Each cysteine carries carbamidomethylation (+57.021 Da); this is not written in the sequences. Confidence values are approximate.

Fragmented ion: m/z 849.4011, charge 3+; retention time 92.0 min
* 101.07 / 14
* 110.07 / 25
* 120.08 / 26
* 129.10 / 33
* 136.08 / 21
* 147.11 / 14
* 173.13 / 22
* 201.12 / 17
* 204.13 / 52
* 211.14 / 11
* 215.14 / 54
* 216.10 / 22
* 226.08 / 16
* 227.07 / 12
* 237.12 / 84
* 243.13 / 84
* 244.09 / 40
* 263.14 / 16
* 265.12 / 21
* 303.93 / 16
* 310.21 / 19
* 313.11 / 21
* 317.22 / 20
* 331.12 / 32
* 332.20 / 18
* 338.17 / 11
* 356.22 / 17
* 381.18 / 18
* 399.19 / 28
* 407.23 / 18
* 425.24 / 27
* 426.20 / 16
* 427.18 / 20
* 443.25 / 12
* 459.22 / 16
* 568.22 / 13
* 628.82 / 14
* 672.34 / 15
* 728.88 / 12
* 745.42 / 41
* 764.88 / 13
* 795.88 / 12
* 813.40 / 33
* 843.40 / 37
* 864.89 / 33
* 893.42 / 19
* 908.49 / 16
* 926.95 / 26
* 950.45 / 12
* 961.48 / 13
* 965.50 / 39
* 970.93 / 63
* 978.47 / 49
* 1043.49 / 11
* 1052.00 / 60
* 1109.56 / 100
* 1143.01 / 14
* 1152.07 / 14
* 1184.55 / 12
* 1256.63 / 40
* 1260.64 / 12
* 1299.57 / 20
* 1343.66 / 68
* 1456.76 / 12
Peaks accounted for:
1052.00: y(18)²⁺
204.13: y(2)
978.47: y(17)²⁺
244.09: b(2)
843.40: precursor-H2O³⁺
129.10: y(1)-H2O
813.40: y(14)²⁺
331.12: b(3)
120.08: imm. F
110.07: imm. H
216.10: a(2)
313.11: b(3)-H2O
427.18: b(4)-NH3
893.42: y(15)²⁺
332.20: y(3)
226.08: b(2)-H2O
426.20: b(4)-H2O
147.11: y(1)
1152.07: y(20)²⁺
101.07: a(1)
764.88: y(13)²⁺
227.07: b(2)-NH3
1260.64: y(11)
1043.49: y(18)-NH3²⁺
First choice: QDSIFGLCPHMTEDNKDLIQGK [confident, 99%]
PTMs: only the fixed ones
Calculated monoisotopic mass: 2545.1941 Da
Precursor error: -5.0 ppm
Backbone bonds with an ion: 11 of 21
Source protein: Protein disulfide-isomerase A3 (Pdia3, P27773)
Protein positions: 237-258
Cleavage: one end was not made by the enzyme

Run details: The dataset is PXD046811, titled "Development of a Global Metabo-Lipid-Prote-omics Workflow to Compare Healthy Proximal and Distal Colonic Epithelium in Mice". The sample under study is from Mus musculus. Sample conditions: genotype: wild type; health: healthy. Cleaved with trypsin. Fragmentation by HCD; spectra measured on Q Exactive HF-X.